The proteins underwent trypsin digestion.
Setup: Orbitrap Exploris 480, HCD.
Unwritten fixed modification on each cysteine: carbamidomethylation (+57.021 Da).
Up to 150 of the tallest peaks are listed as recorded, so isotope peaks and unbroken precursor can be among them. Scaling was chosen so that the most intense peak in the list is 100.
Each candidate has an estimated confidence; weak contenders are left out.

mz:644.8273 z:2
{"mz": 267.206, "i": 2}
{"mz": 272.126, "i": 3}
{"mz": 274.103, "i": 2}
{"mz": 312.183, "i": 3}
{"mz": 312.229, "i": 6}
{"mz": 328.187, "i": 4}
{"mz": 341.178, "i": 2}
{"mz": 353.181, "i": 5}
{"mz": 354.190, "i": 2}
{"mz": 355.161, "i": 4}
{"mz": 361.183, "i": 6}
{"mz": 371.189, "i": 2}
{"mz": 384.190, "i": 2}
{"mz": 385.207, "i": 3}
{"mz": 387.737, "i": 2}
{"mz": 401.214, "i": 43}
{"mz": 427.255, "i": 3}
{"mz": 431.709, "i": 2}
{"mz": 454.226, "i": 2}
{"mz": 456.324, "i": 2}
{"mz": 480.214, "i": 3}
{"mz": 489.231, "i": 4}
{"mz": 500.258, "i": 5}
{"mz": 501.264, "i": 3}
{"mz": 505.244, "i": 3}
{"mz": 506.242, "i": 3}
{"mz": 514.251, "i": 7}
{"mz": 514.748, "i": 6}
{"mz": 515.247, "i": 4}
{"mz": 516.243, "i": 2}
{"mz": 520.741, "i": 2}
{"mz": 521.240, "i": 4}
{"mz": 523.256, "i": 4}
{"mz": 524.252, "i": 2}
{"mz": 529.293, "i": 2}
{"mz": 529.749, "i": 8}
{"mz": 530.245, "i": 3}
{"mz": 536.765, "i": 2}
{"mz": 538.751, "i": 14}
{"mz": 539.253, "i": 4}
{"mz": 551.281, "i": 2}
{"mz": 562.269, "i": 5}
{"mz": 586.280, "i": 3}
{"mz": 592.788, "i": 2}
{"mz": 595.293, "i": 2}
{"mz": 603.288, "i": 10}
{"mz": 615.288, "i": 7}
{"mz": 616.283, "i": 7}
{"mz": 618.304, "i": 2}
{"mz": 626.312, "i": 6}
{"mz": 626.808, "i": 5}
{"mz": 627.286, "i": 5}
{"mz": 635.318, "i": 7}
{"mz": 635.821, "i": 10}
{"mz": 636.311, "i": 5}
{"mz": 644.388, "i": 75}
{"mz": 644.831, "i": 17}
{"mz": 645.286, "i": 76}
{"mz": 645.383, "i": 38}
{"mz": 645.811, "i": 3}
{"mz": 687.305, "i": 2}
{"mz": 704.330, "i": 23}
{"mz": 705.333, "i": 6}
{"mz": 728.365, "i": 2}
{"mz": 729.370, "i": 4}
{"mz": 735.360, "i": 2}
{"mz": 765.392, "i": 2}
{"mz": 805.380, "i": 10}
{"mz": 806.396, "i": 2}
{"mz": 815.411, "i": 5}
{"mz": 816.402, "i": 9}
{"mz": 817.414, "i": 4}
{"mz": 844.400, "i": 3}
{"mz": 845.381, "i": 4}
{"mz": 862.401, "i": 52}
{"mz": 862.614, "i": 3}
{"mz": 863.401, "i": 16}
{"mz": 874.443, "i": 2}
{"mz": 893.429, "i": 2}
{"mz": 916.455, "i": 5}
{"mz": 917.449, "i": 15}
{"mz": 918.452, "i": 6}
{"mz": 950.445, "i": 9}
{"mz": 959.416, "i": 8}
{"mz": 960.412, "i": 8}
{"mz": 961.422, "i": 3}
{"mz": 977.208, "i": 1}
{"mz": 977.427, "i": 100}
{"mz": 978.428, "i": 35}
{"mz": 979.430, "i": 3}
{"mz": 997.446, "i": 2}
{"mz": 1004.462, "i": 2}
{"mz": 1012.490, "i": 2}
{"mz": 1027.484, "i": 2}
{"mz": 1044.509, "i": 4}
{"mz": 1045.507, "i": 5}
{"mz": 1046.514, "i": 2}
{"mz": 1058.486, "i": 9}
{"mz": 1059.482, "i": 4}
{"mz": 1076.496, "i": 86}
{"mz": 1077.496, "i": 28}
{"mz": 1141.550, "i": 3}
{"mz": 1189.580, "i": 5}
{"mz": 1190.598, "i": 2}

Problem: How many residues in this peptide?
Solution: A total of 12 residues.

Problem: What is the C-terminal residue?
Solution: Arginine, i.e. R.

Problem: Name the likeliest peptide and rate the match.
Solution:
1. VLVDGTTNQEGR, secure, 99%

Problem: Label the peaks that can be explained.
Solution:
- y3, 361.183
- y5, 603.288
- y6, 704.330
- y7, 805.380
- y8, 862.401
- y8 2+, 431.709
- y9, 977.427
- y10, 1076.496
- y10 2+, 538.751
- y11, 1189.580
- y11 2+, 595.293
- b3, 312.229
- b4, 427.255
- y6-NH3, 687.305
- y8-NH3, 845.381
- y9-H2O, 959.416
- y9-H2O 2+, 480.214
- y10-H2O, 1058.486
- y10-H2O 2+, 529.749
- precursor-H2O 2+, 635.821
- precursor-NH3 2+, 636.311
- precursor 2+, 644.831
- internal VDG, 272.126
- internal DGT, 274.103
- internal LVD, 328.187
- internal LVDG, 385.207
- y10 2+ iso1, 539.253
- y6 iso1, 705.333
- y8 iso1, 863.401
- y9-H2O iso1, 960.412
- y9-H2O iso2, 961.422
- y9 iso1, 978.428
- y9 iso2, 979.430
- y10-H2O iso1, 1059.482
- y10 iso1, 1077.496